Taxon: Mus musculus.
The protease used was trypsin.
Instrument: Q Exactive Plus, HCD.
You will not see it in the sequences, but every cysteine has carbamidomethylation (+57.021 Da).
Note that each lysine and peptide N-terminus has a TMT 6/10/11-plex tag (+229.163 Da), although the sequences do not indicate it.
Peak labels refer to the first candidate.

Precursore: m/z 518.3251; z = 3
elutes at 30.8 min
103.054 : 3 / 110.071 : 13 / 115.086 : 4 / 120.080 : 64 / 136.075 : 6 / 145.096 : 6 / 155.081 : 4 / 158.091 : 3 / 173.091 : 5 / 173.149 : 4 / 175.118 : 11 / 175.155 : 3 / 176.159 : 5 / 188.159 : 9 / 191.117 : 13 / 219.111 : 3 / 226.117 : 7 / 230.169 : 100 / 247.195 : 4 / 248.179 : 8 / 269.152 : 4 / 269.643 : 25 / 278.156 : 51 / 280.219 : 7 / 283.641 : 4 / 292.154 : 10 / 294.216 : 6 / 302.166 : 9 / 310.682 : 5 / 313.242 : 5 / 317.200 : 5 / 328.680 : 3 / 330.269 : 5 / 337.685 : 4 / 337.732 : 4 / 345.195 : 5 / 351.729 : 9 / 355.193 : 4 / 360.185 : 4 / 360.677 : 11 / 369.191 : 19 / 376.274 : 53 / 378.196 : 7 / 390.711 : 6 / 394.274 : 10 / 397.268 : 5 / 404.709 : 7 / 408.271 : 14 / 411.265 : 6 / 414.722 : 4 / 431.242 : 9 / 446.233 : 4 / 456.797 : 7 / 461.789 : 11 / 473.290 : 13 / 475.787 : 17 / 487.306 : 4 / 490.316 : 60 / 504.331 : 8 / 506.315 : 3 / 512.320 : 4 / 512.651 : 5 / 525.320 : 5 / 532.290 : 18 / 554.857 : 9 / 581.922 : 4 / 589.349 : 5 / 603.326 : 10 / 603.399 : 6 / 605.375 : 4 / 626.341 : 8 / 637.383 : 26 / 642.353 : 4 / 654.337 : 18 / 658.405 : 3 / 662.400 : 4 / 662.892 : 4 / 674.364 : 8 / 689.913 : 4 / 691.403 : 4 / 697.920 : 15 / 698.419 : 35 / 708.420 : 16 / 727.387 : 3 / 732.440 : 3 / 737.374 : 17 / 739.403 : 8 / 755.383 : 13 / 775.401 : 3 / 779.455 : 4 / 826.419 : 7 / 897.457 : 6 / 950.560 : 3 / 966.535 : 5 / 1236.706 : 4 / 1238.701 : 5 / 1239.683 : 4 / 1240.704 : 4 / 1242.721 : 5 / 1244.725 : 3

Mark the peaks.
- y(1) +K, 376.274
- y(2) +Q, 504.331
- y(3) +V, 603.399
- y(4) +E, 732.440
- y(6) +FS, 966.535
- b(1)²⁺ +K, 294.216
- b(3)²⁺ +FS, 411.265
- b(4) +E, 950.560
- b(4)²⁺, 475.787
- b(5)²⁺ +V, 525.320
- b(6)²⁺ +Q, 589.349
- y(2)-NH3, 487.306
- p-H2O³⁺, 512.320
- p-NH3³⁺, 512.651
- immonium F, 120.080
- cleaved tag, 230.169

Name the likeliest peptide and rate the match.
KFSEVQK [95%]

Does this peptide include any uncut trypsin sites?
1 left uncut: after K1.